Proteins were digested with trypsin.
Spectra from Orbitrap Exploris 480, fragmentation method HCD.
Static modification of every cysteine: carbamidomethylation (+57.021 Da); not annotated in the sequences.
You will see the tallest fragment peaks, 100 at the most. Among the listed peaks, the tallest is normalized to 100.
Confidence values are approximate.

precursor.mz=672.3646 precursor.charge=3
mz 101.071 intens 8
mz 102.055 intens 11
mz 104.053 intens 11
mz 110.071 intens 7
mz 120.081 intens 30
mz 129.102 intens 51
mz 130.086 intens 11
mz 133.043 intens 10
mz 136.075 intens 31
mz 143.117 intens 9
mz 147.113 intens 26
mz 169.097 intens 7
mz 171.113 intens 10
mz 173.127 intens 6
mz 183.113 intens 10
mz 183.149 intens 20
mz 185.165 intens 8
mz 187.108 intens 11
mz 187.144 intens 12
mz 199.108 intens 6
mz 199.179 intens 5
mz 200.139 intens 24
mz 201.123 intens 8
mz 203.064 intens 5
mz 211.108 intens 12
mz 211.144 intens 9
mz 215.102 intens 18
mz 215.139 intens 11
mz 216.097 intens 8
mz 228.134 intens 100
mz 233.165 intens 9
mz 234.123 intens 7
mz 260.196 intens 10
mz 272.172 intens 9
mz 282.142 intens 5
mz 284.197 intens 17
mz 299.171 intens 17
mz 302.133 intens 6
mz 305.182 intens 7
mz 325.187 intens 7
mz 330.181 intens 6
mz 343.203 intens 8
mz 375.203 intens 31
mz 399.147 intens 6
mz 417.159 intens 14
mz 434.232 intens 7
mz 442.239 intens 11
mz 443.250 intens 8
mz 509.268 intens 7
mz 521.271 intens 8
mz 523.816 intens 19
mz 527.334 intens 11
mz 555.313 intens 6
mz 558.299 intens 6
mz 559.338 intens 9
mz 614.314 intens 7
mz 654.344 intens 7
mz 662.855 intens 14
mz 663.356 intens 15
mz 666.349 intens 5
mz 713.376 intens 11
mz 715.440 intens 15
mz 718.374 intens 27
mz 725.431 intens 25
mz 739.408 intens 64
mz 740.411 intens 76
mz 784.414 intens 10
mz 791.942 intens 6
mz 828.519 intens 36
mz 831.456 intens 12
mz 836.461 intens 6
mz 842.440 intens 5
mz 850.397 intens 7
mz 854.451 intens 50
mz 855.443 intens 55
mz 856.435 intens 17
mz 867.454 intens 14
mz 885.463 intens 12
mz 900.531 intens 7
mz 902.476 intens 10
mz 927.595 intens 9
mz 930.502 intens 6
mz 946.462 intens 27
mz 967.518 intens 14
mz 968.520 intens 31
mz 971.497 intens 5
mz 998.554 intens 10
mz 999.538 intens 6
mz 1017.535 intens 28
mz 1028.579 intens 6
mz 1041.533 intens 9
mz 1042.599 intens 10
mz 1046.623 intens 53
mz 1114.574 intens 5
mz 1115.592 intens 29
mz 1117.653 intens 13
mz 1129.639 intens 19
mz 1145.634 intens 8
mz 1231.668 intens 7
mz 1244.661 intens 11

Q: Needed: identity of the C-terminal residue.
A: Lysine (K)

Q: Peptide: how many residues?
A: Number of residues: 19.

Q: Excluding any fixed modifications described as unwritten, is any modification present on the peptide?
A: No modification to report.

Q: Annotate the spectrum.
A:
129.10 → a2
136.08 → Y immonium
1017.54 → y9
147.11 → y1
725.43 → y7
867.45 → b9-18
885.46 → b9
442.24 → y4
102.06 → E immonium
130.09 → y1-17
713.38 → b7
998.55 → b10
784.41 → b8
1231.67 → y11
509.27 → y9(2+)
110.07 → H immonium
614.31 → b6
305.18 → y3
434.23 → b9-18(2+)
999.54 → y9-18
836.46 → y8-18
666.35 → prec-18(3+)

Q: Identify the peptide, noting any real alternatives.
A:
1. GVKVDDVATLYEGLIHGTK, 99%